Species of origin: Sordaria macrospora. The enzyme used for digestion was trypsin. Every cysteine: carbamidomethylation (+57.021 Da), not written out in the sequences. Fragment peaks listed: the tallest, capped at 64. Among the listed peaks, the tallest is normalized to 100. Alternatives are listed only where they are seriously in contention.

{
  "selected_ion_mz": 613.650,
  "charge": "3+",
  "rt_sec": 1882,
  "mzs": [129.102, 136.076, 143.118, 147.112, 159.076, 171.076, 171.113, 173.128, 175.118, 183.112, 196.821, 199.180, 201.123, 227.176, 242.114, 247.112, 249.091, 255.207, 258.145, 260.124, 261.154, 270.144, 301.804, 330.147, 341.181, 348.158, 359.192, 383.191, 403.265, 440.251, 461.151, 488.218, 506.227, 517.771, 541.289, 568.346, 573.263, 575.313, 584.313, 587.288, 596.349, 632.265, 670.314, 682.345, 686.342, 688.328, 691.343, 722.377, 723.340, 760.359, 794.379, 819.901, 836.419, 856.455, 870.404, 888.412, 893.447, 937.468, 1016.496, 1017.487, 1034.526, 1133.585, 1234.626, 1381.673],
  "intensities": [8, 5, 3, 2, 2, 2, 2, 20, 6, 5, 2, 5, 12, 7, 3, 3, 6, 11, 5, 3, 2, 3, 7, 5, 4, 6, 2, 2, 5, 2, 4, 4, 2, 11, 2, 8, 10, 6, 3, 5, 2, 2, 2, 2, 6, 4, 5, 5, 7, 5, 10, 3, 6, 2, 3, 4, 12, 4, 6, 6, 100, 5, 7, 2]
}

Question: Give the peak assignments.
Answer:
| m/z | ion |
|---|---|
| 147.112 | y(1) |
| 403.265 | y(3) |
| 575.313 | y(5) |
| 722.377 | y(6) |
| 836.419 | y(7) |
| 937.468 | y(8) |
| 1034.526 | y(9) |
| 517.771 | y(9)^2 |
| 1133.585 | y(10) |
| 1234.626 | y(11) |
| 1381.673 | y(12) |
| 691.343 | y(12)^2 |
| 819.901 | y(15)^2 |
| 201.123 | b(2) |
| 359.192 | b(4) |
| 129.102 | y(1)-18 |
| 258.145 | y(2)-17 |
| 1016.496 | y(9)-18 |
| 1017.487 | y(9)-17 |
| 682.345 | y(12)-18^2 |
| 183.112 | b(2)-18 |
| 270.144 | b(3)-18 |
| 341.181 | b(4)-18 |
| 440.251 | b(5)-18 |
| 587.288 | b(6)-18 |
| 688.328 | b(7)-18 |
| 173.128 | a(2) |
| 143.118 | AV-28 internal |
| 159.076 | SA internal |
| 171.113 | AV internal |
| 242.114 | TSA-18 internal |
| 247.112 | VM(ox) internal |
| 249.091 | M(ox)T internal |
| 260.124 | TSA internal |
| 330.147 | VM(ox)T-18 internal |
| 348.158 | VM(ox)T internal |
| 632.265 | PTNFGD internal |

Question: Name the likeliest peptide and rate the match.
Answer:
* VTSAVM(ox)TVPTNFGDKQK (99%)

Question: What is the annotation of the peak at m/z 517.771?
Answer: m/z 517.771 is y(9)^2: the last 9 residues (PTNFGDKQK), charge 2+.

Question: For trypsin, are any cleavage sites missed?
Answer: 1 found, after K15.